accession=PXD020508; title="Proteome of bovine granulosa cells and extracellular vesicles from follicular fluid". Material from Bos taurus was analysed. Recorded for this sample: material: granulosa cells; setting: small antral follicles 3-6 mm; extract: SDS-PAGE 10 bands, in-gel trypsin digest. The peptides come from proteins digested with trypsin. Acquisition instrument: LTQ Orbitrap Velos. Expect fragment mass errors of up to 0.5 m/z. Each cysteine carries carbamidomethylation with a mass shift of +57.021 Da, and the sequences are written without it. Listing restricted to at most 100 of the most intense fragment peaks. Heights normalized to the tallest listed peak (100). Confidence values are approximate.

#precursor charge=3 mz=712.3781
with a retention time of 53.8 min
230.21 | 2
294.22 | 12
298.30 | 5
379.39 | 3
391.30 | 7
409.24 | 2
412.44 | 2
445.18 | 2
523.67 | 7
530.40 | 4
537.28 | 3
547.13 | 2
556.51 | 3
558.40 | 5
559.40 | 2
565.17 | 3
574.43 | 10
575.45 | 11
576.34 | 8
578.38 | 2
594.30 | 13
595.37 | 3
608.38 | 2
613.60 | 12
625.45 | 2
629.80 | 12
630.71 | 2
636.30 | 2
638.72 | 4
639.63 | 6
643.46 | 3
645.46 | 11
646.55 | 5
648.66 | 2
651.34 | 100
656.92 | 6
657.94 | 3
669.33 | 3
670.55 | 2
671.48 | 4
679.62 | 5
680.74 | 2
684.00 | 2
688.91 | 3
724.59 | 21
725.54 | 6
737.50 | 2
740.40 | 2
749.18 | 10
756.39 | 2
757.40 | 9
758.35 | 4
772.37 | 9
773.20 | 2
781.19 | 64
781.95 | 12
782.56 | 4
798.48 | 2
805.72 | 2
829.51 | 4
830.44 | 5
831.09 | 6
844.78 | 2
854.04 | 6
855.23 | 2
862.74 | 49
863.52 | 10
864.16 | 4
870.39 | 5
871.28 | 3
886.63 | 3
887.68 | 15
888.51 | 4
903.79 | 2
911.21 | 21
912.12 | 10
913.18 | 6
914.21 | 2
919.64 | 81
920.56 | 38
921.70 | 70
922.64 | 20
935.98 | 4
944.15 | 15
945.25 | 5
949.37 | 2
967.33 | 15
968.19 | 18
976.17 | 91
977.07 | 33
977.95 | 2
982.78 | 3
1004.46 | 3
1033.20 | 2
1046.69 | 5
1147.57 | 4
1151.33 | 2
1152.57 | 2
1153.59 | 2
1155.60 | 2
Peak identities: 294.22: y2, 409.24: y3, 537.28: y4, 594.30: y5, 757.40: y6, 870.39: y7, 1147.57: y9, 574.43: y9^2, 724.59: y12^2, 781.19: y13^2, 862.74: y14^2, 919.64: y15^2, 613.60: y15^3, 976.17: y16^2, 651.34: y16^3, 298.30: b3, 412.44: b4, 575.45: b5, 864.16: b15^2, 921.70: b16^2, 558.40: b5-NH3, 559.40: b5-NH3 isotope, 595.37: y5 isotope, 758.35: y6 isotope, 871.28: y7 isotope
Ranking: {"AILNYIATKYNLYGKDM(+15.99)K": "almost certain, 99%"}
Chemical formula: C98H155N23O28S | Calculated monoisotopic mass: 2134.1133 Da | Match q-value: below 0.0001 | Measured neutral mass: 2134.112 Da | Stretches of unproven order: A1-I2, A7-K9, Y10-N11, M17-K18